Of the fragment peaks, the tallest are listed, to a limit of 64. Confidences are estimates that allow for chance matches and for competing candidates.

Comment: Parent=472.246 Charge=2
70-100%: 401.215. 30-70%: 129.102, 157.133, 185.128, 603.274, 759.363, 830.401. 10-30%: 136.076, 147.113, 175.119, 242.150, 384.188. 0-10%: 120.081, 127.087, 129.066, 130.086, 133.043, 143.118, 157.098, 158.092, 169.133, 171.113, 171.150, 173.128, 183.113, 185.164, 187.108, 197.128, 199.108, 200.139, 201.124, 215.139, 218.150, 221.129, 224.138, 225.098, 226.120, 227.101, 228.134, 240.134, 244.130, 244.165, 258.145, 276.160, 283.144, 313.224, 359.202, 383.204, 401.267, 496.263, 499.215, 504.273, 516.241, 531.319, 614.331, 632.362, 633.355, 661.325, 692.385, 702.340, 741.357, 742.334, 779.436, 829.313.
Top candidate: LAGVSDPER
Estimated probability: 0.99
Chemical formula: C39H66N12O15
Explained intensity: 77%
Cleavages seen: 7 of 8
Residues whose order the peaks leave open: P7-E8
Identified fragments:
int. AG 129.066
int. GV-28 129.102
int. GV 157.098
a2 157.133
y1-17 158.092
y1 175.119
b2 185.128
int. VS 187.108
int. PE-28 199.108
b3-18 224.138
int. GVS-18 226.120
int. PE 227.101
int. AGV 228.134
b3 242.150
int. GVS 244.130
y3-18 383.204
y3-17 384.188
y3 401.215
y4-17 499.215
y4 516.241
y5 603.274
y6 702.340
y7-18 741.357
y7-17 742.334
y7 759.363
y8 830.401

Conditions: The digestion used trypsin. Setup: Q Exactive HF, HCD.